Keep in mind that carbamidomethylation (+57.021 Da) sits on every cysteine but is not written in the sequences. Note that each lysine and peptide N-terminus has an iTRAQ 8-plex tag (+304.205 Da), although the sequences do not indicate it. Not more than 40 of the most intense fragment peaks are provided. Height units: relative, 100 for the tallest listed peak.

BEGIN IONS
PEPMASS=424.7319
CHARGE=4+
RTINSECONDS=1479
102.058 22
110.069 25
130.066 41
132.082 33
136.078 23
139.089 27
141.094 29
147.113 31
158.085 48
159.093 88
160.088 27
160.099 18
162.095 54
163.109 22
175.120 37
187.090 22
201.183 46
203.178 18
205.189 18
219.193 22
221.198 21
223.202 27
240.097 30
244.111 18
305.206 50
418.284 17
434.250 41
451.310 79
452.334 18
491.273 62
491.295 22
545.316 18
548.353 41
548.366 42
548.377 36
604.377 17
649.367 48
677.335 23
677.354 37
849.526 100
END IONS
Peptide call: EGWVEQDPK
Posterior probability: 0.99
Calculated monoisotopic mass: 1694.9089 Da
Mass error: -6.1 ppm
Matched intensity: 28%
Cleavages seen: 5 of 8
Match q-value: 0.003
Fragment assignments:
159.09,imm W
451.31,y1
491.27,b2
649.37,a3
548.37,y2
434.25,b1
677.35,b3

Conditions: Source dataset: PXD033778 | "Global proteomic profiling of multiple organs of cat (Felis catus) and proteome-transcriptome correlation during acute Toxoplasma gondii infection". The sample was taken from Felis catus. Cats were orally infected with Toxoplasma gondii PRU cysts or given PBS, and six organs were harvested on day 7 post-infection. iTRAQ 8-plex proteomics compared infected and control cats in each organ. Digestion was done with trypsin. Acquired on TripleTOF 5600.